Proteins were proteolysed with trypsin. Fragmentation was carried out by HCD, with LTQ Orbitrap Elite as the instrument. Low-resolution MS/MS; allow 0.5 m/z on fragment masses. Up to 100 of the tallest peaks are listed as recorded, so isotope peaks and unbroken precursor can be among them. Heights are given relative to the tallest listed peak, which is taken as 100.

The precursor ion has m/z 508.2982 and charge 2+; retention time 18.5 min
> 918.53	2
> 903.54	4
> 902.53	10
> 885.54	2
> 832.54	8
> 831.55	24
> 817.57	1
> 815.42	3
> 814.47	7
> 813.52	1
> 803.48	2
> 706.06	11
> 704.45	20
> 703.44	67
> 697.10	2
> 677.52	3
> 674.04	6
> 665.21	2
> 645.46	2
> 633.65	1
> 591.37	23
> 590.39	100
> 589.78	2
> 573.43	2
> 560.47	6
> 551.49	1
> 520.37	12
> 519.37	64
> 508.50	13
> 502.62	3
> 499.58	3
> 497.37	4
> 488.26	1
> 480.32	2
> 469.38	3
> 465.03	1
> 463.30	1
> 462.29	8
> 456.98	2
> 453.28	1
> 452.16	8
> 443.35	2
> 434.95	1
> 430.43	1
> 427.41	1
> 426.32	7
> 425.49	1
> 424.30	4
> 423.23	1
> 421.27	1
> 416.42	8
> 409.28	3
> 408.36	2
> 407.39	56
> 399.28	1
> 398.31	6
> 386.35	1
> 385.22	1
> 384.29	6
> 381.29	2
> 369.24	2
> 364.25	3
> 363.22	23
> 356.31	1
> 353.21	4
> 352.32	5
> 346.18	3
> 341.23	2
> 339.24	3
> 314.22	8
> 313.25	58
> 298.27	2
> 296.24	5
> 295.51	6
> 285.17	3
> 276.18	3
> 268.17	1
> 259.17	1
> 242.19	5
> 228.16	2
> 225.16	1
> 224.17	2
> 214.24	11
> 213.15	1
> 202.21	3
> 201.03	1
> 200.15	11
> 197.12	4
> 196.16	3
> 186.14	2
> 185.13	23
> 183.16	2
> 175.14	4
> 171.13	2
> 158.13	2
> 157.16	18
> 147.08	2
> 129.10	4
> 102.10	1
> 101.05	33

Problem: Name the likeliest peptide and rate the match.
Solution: LAQIAGVSTR
Confidence: 0.99

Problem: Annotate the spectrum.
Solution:
y1 175.14
y2 276.18
y3 363.22
y4 462.29
y5 519.37
y6 590.39
y7 703.44
y7 2+ 352.32
y8 831.55
y8 2+ 416.42
y9 902.53
y9 2+ 452.16
b2 185.13
b3 313.25
b4 426.32
b5 497.37
y3-NH3 346.18
y8-NH3 814.47
y8-H2O 2+ 407.39
b3-NH3 296.24
b4-NH3 409.28
a3 285.17
a4 398.31
a5 469.38
a2 or y1-H2O 157.16
y3 iso1 364.25
b4 iso1 427.41
y4 iso1 463.30
y5 iso1 520.37
y6 iso1 591.37
y7 iso1 704.45
y8-NH3 iso1 815.42
y8 iso1 832.54
y9 iso1 903.54